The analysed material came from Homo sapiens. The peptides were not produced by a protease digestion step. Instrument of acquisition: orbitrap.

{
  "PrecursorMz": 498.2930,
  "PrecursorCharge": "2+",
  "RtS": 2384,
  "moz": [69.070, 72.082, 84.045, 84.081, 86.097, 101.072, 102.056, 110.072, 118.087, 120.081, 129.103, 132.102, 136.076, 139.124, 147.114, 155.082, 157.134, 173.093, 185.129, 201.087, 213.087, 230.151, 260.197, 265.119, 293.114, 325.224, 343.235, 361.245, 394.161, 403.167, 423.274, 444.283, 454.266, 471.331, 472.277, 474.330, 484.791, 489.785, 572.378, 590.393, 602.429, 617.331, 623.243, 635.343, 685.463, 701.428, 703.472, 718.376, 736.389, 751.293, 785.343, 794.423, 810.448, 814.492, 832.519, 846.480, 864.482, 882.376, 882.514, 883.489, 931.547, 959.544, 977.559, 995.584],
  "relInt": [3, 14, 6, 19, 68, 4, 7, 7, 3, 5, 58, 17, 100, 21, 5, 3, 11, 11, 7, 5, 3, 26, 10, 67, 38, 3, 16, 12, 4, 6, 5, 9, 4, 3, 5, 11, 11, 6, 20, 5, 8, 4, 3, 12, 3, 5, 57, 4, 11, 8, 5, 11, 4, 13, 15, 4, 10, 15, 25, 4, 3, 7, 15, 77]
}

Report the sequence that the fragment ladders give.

With m/z 498.2930 and charge 2+, the precursor has a neutral mass of 994.571 Da.

y series (read from the C-terminus; start 19.018, water plus a proton):
y1 132.102: +113.084 = L/I
y2 260.197: +128.095 = K
y3 361.245: +101.048 = T
y4 474.330: +113.085 = L/I
y5 602.429: +128.099 = K
y6 703.472: +101.043 = T
y7 832.519: +129.047 = E
Last y ion to whole peptide (MH+): 163.06 = Y

b series, N-terminal end first, starting from the mass of a proton (1.007):
b2 293.114: +292.107 = tentatively E + Y, order unknown
b3 394.161: +101.047 = T
b5 635.343: +241.182 = tentatively K + L/I, order unknown
b6 736.389: +101.046 = T
b7 864.482: +128.093 = K
Subtracting water and the last b ion from MH+: 113.09 = L/I

The matching sequence is YETKITKI, which has a calculated mass of 994.570 Da. The steps do not tell L from I, so the letters chosen there are not shown by the ladders.

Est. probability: 0.99
Ions assigned:
84.045,imm E-H2O
84.081,imm K-NH3
86.097,imm L/I
102.056,imm E
132.102,y1
136.076,imm Y
230.151,internal TK
260.197,y2
265.119,a2
293.114,b2
343.235,y3-H2O
361.245,y3
394.161,b3
444.283,internal TKIT
471.331,internal KITK
472.277,internal ETKI
474.330,y4
489.785,p-NH3++
602.429,y5
617.331,b5-H2O
635.343,b5
685.463,y6-H2O
703.472,y6
718.376,b6-H2O
736.389,b6
832.519,y7
846.480,b7-H2O
864.482,b7
995.584,p